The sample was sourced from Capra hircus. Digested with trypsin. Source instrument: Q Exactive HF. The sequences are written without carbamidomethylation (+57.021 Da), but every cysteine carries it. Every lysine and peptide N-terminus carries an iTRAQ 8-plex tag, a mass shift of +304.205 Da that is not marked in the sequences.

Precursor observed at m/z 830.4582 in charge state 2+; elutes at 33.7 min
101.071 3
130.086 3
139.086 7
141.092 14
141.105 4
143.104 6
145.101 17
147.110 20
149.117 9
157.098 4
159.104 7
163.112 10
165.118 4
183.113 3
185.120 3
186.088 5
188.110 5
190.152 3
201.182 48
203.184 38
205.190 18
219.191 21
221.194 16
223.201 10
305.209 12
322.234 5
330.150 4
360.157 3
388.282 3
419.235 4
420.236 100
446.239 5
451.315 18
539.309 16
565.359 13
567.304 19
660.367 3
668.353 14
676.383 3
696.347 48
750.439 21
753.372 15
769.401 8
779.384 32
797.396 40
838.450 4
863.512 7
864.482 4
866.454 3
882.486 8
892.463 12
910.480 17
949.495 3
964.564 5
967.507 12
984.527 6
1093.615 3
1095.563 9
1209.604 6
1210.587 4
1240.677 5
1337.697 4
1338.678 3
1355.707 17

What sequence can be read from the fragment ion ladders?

In neutral form, the 2+ precursor at m/z 830.4582 has a mass of 1658.902 Da.

The y series is read from the C-terminus and starts from water plus a proton (19.018):
y1 451.315: +432.297 = K(+304.21)
y2 565.359: +114.044 = N
y4 750.439: +185.080 = a gap that could be A + N, or G + Q
y5 863.512: +113.073 = L/I
y6 964.564: +101.052 = T
y7 1093.615: +129.051 = E
y8 1240.677: +147.062 = F
Whole peptide (MH+) minus the last y ion: 419.23 = D with the terminal +304.21

b series (read from the N-terminus; start 1.007, a proton):
b1 420.236: +419.229 = D with the terminal +304.21
b2 567.304: +147.068 = F
b3 696.347: +129.043 = E
b4 797.396: +101.049 = T
b5 910.480: +113.084 = L/I
b6 967.507: +57.027 = G
b7 1095.563: +128.056 = Q
b8 1209.604: +114.041 = N
Last b ion to whole peptide (MH+, less water): 432.29 = K(+304.21)

Result: DFETIGQNK, 1658.909 Da (calculated). The ladders do not distinguish L from I.

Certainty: 99%
Identified fragments:
* 420.236 = b1
* 696.347 = b3
* 797.396 = b4
* 779.384 = b4-H2O
* 750.439 = y4
* 567.304 = b2
* 451.315 = y1
* 910.480 = b5
* 539.309 = a2
* 668.353 = a3
* 565.359 = y2
* 967.507 = b6
* 892.463 = b5-H2O
* 1095.563 = b7
* 882.486 = a5
* 769.401 = a4
* 863.512 = y5
* 1209.604 = b8
* 964.564 = y6
* 186.088 = int GQ
* 1240.677 = y8
* 1093.615 = y7
* 101.071 = immonium Q
* 676.383 = y3-NH3
* 949.495 = b6-H2O